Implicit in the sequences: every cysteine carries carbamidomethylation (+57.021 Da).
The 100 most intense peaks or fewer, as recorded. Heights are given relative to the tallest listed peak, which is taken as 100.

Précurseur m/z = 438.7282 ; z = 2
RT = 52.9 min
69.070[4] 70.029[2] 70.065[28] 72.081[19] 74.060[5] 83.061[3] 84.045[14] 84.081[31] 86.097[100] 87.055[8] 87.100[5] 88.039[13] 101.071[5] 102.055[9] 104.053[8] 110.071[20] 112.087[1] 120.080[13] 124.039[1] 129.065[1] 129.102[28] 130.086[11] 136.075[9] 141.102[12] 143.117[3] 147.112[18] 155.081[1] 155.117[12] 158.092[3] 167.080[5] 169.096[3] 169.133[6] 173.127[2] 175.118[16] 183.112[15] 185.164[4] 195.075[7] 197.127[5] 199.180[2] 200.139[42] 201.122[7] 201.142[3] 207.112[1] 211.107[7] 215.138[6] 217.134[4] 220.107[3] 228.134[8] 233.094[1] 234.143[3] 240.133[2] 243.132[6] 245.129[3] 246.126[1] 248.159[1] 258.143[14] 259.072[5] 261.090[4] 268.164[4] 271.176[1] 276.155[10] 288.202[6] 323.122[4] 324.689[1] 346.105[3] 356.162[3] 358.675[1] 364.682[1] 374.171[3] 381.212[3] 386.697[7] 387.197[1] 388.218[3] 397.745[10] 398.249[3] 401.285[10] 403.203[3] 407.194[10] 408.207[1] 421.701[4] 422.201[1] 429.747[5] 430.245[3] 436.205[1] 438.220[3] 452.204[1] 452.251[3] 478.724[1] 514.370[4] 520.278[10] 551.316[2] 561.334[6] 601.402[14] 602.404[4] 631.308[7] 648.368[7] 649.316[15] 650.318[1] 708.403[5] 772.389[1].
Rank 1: NIELMEK [moderate, 80%]; alternatively LNEIMEK [very low, 20%]
Different peptides fit this precursor.
Ions assigned (top candidate): 84.045 = immonium E-18, 84.081 = immonium K-17, 86.097 = immonium L/I, 87.055 = a(1), 87.100 = immonium L/I M+1, 102.055 = immonium E, 104.053 = immonium M, 129.102 = y(1)-18, 130.086 = y(1)-17, 147.112 = y(1), 200.139 = a(2), 201.142 = a(2) M+1, 211.107 = b(2)-17, 228.134 = b(2), 258.143 = y(2)-18, 276.155 = y(2), 356.162 = internal ELM-18, 374.171 = internal ELM, 407.194 = y(3), 452.251 = b(4)-18, 520.278 = y(4), 631.308 = y(5)-18, 649.316 = y(5), 650.318 = y(5) M+1

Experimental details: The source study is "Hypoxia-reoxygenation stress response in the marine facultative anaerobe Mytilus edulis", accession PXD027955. This sample is of Mytilus edulis origin. Conditions of this sample: material: digestive gland mitochondria; extract: phosphoprotein enrichment; treatment: hypoxia-reoxygenation (10 min anoxia, 15 min reoxygenation). Digestion was done with trypsin. The mass spectrometer used for acquisition was Q Exactive.